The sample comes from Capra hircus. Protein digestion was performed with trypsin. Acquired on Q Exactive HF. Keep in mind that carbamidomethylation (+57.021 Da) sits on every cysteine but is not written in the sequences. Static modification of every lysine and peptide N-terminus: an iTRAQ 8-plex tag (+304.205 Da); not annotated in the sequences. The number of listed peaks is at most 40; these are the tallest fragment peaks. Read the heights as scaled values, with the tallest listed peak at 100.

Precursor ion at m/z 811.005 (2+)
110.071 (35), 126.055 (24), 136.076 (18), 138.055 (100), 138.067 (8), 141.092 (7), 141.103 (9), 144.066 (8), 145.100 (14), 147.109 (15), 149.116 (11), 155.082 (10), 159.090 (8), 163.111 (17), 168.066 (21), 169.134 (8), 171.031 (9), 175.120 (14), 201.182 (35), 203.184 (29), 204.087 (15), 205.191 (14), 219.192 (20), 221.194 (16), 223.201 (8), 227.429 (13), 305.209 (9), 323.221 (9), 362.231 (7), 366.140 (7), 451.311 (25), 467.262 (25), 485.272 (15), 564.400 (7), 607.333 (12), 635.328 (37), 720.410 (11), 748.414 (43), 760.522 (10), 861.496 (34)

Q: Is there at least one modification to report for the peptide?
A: No, there is none to report.

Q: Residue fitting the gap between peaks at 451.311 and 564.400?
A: A gap of 113.089 fits leucine or isoleucine (L/I), residue mass 113.084.

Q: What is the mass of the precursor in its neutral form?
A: 1619.995 Da; that is (m/z − 1.00728) times 2.

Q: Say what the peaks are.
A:
y1: 451.31
y2: 564.40
y4: 760.52
b1: 362.23
b4: 635.33
b5: 748.41
b6: 861.50
a4: 607.33

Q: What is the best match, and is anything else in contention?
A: GSGELLPVLK 99%